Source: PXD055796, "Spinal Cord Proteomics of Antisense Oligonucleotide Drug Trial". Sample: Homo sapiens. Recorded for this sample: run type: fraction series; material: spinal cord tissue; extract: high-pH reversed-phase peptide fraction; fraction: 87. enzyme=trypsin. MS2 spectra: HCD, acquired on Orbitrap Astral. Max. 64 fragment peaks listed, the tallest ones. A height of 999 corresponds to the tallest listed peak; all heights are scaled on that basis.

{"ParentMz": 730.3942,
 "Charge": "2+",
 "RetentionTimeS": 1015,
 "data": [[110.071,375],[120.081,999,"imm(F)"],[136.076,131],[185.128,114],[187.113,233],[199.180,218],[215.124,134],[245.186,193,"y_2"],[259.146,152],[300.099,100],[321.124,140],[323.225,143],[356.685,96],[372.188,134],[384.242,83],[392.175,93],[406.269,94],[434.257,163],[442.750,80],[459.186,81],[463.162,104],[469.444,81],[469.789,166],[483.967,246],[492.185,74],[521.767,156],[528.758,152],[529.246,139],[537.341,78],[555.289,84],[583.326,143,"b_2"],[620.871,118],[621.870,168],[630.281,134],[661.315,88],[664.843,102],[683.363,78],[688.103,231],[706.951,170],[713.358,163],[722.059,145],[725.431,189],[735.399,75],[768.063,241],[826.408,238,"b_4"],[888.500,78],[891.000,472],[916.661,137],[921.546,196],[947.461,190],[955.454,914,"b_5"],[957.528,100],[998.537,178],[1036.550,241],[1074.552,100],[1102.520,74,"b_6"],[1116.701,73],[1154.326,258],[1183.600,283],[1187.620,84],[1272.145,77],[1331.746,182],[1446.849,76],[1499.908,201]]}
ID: [TMTpro]-MFENEFLLL [0.99]
Matched intensity: 23% | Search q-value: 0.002 | Source protein: Active breakpoint cluster region-related protein (ABR, Q12979) | Protein positions: 411-419 | Protein's organism: Homo sapiens | Precursor neutral mass: 1458.774 Da | Residues the ladder does not order: M1-F2, E3-N4